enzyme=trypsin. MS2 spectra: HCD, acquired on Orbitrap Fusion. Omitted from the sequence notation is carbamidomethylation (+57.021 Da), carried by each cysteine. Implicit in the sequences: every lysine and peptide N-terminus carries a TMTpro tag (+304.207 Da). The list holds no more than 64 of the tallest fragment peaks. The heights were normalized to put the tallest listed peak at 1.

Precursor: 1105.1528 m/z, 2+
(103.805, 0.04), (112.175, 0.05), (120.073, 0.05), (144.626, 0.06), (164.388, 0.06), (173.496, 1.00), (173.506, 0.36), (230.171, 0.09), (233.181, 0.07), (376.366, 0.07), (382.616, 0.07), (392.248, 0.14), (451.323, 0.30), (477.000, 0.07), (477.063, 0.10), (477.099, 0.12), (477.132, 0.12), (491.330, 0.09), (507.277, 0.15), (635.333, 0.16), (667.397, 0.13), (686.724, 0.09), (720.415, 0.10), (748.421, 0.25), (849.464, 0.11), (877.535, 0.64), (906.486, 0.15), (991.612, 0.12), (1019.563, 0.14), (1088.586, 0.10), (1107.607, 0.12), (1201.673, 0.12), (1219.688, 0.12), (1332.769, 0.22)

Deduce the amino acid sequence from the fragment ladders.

Precursor at m/z 1105.1528 and 2+, hence neutral mass 2208.291 Da.

The y series goes from the C-terminus, and its starting value is water plus a proton (19.018):
y1 451.323: +432.305 = K(+304.21)
y3 667.397: +216.074 = perhaps D + T, or E + S (order unknown)
y5 877.535: +210.138 = perhaps L/I + P (order unknown)
From the final y ion to the full peptide (MH+): 1331.76 = an open gap

b series from the N-terminal end, starting value H+ (1.007):
b1 392.248: +391.241 = S with the terminal +304.21
b2 507.277: +115.029 = D
b3 635.333: +128.056 = Q
b4 748.421: +113.088 = L/I
b5 849.464: +101.043 = T
b6 906.486: +57.022 = G
b7 1019.563: +113.077 = L/I
b9 1219.688: +200.125 = perhaps L/I + S, or T + V (order unknown)
b10 1332.769: +113.081 = L/I

Result: SDQLTGL(200.125 Da)L(210.138 Da)(216.074 Da)K, incomplete where a mass is shown. I and L are not distinguished.

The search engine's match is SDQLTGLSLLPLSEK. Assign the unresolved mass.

The gap of 200.125 is SL, calculated 200.116.
The gap of 210.138 is PL, calculated 210.137.
The gap of 216.074 is SE, calculated 216.075.
Total: 2208.286 Da calculated, 2208.291 Da from the precursor.

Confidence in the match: secure
Peak labels:
- b1, 392.25
- y1, 451.32
- b2, 507.28
- b3, 635.33
- y3, 667.40
- b4, 748.42
- b5, 849.46
- y5, 877.54
- b6, 906.49
- b7, 1019.56
- b8-H2O, 1088.59
- b9-H2O, 1201.67
- b9, 1219.69
- b10, 1332.77